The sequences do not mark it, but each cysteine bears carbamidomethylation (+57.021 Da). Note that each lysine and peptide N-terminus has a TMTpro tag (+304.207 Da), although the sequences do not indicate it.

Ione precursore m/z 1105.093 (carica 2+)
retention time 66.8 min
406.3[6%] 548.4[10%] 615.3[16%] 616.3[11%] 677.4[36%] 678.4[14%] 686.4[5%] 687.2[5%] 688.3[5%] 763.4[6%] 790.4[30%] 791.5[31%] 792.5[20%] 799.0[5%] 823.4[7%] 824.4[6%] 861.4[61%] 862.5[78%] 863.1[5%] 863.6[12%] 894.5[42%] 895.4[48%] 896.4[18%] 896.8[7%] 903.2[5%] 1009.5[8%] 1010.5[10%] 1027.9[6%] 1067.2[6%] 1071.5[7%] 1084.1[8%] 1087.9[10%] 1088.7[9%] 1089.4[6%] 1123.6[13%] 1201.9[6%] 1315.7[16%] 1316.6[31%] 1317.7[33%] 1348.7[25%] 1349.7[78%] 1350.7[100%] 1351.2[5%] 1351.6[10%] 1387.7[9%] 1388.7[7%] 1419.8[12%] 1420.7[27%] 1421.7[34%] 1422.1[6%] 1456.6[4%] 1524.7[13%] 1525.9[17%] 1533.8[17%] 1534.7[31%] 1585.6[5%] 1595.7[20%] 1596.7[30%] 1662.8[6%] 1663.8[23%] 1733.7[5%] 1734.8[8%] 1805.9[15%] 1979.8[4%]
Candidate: TAAELAPEIDAHAPTLER
Est. probability: 99%
Modified residues: only the fixed ones
Chemical formula: C90[13C]7H158N24[15N]2O32
Calculated monoisotopic mass: 2208.1711 Da
Intensity explained: 25%
Bond coverage: 10 of 17
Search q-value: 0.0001
Neutral mass: 2208.171 Da
Identified fragments:
861.4: b6
894.5: y8
677.4: b4
790.4: b5
1348.7: y12
615.3: y5
1315.7: b10
678.4: b4 isotope
1419.8: y13
548.4: b3
1009.5: y9
823.4: y7
406.3: b1
686.4: y6

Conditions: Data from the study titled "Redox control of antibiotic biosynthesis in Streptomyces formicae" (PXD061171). Taxonomy: Streptomyces formicae. Experimental condition: material: whole-cell biomass; medium: SFM agar; time: 5 days growth. enzyme=trypsin. Spectra from Orbitrap Eclipse, fragmentation method CID. MS2 resolution: low (0.5 m/z tolerance).